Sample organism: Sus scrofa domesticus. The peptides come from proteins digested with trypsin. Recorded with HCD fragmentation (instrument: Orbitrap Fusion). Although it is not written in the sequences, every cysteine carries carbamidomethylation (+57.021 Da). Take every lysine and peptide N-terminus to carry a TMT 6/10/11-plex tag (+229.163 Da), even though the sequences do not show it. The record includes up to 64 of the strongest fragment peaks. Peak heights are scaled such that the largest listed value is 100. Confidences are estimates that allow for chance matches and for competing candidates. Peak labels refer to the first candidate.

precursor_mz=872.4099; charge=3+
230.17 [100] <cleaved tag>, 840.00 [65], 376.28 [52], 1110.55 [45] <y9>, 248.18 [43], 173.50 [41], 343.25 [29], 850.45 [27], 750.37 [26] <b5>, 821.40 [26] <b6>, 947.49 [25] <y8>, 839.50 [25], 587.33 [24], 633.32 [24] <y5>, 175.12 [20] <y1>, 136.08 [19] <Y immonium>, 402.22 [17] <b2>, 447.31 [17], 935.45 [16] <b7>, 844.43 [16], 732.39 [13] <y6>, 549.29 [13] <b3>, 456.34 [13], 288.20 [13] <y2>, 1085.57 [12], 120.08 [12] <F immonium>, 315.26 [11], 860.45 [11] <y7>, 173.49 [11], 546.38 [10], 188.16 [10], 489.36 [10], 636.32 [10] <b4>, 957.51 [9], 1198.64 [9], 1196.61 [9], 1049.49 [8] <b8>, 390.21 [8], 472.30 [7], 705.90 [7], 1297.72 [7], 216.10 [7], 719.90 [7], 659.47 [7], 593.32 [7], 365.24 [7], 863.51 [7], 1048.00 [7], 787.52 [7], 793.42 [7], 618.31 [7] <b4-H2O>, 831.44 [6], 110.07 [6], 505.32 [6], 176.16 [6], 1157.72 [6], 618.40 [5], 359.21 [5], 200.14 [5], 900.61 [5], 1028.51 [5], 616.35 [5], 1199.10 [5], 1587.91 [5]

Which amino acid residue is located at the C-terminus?
R = arginine.

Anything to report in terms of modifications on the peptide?
Nope.

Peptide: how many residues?
Peptide length = 21 residues.

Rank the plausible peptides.
GDFSNANNNDNIYSQVSEELR (confidence 0.99)
Likely also present: LEDAGEIQLVAK, 2+, precursor 872.52. Ions: 376.28 y1 | 447.31 y2 | 472.30 b2 | 546.38 y3 | 587.33 b3 | 659.47 y4 | 787.52 y5 | 844.43 b6 | 900.61 y6 | 957.51 b7 | 1085.57 b8 | 1157.72 y9 | 1297.72 b10